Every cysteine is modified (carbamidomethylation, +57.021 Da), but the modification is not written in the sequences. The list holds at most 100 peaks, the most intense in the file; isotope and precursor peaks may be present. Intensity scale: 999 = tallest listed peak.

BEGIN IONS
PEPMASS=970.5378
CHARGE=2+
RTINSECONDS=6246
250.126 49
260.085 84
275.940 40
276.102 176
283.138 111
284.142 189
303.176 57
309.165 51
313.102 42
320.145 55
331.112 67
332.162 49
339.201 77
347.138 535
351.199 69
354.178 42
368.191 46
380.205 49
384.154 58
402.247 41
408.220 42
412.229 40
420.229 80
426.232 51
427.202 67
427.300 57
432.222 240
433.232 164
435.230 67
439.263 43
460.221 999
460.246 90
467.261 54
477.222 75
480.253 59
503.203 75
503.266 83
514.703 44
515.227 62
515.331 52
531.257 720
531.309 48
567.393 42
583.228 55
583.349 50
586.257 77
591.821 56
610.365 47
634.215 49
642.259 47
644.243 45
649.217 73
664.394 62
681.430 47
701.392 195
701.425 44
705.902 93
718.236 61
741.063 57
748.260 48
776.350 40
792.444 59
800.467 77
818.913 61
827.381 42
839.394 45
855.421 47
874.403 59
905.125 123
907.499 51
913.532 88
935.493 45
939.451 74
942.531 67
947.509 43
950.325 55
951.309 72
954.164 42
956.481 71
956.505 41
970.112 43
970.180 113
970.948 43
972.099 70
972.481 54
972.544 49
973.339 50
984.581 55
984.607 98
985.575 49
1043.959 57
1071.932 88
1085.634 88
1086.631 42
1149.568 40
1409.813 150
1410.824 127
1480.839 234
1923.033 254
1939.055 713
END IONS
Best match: M(ox)QAIAPNLTALVGELVGAR 0.99
Modifications: oxidation on M1; Chemical formula: C84H146N24O26S; Matched intensity: 42%; Backbone bonds with an ion: 12 of 18; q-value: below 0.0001; Observed mass: 1939.061 Da
Peaks accounted for:
276.102  b2
283.138  b3-CH4SO
303.176  y3
347.138  b3
402.247  y4
426.232  internal PNLT
460.221  b4
467.261  b5-CH4SO
503.266  a5
515.331  y5
531.257  b5
701.392  y7
800.467  y8
855.421  b8
913.532  y9
939.451  b9-NH3
956.481  b9
984.581  y10
1085.634  y11
1086.631  y11 isotope
1409.813  y14
1410.824  y14 isotope
1480.839  y15

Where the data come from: The sample was sourced from Schizosaccharomyces pombe 927. Digest: trypsin. Spectrometer: timsTOF Pro.